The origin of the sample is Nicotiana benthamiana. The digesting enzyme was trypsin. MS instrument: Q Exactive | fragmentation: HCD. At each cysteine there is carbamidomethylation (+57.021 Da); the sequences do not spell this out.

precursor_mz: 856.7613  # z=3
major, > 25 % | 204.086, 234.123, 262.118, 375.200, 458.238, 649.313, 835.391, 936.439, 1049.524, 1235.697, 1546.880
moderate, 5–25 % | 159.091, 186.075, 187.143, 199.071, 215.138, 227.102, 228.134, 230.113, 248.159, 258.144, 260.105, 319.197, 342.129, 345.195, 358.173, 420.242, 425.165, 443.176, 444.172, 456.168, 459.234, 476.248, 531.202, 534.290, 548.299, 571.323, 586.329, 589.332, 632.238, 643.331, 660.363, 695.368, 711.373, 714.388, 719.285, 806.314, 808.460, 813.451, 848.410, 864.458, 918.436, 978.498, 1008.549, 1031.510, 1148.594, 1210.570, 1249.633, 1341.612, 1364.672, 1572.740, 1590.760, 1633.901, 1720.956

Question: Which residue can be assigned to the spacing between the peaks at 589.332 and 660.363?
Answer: Delta = 71.031; match: alanine (A) (residue mass 71.037).

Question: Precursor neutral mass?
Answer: (m/z − 1.00728) × 3 = 2567.262 Da.

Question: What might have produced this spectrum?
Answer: NFITLAGFNPEDTVLTWDNTATK
Confidence: 0.99

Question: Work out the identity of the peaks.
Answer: 248.159 [y(2)]; 319.197 [y(3)]; 420.242 [y(4)]; 534.290 [y(5)]; 649.313 [y(6)]; 835.391 [y(7)]; 936.439 [y(8)]; 1049.524 [y(9)]; 1148.594 [y(10)]; 1249.633 [y(11)]; 1364.672 [y(12)]; 1590.760 [y(14)]; 262.118 [b(2)]; 375.200 [b(3)]; 476.248 [b(4)]; 589.332 [b(5)]; 660.363 [b(6)]; 864.458 [b(8)]; 978.498 [b(9)]; 918.436 [y(8)-H2O]; 1031.510 [y(9)-H2O]; 1572.740 [y(14)-H2O]; 358.173 [b(3)-NH3]; 458.238 [b(4)-H2O]; 571.323 [b(5)-H2O]; 234.123 [a(2)]; 187.143 [internal-IT-CO]; 215.138 [internal-IT]; 227.102 [internal-PE]; 342.129 [internal-PED]; 443.176 [internal-PEDT]; 456.168 [internal-NPED]; 159.091 [imm(W)]